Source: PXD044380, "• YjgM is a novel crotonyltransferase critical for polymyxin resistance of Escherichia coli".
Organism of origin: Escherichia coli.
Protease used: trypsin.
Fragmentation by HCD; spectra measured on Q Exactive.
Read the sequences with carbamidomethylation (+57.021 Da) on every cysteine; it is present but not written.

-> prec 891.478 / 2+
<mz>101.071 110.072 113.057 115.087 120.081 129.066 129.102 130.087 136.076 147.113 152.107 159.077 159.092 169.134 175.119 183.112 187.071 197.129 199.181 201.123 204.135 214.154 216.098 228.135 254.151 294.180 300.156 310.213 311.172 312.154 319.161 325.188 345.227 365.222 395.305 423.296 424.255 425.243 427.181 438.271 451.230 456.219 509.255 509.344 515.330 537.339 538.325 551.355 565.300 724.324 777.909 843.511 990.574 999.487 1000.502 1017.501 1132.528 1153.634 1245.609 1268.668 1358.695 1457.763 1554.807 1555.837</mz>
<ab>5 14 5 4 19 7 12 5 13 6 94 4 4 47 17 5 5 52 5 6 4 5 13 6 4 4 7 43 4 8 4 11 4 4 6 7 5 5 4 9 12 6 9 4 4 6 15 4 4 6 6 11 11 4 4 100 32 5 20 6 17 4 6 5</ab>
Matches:
1. AGVPVLIDPK(+68.03)GTDFER - almost certain, 99%
Molecular formula: C81H128N20O25; Theoretical neutral mass: 1780.9359 Da; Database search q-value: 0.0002; From protein: Bifunctional protein HldE (hldE, Q7AAQ7); Location: 170-185
Assignments:
1017.501  y8
310.213  int PVL
1132.528  y9
1245.609  y10
120.081  immonium F
175.119  y1
1358.695  y11
538.325  int PVLID
451.230  y3
325.188  b4
509.255  y8(2+)
423.296  int PVLI
129.066  b2
1554.807  y13
777.909  y13(2+)
724.324  y6
228.135  b3
537.339  b6
424.255  b5
101.071  a2
254.151  int GVP
509.344  a6
999.487  y8-H2O
1457.763  y12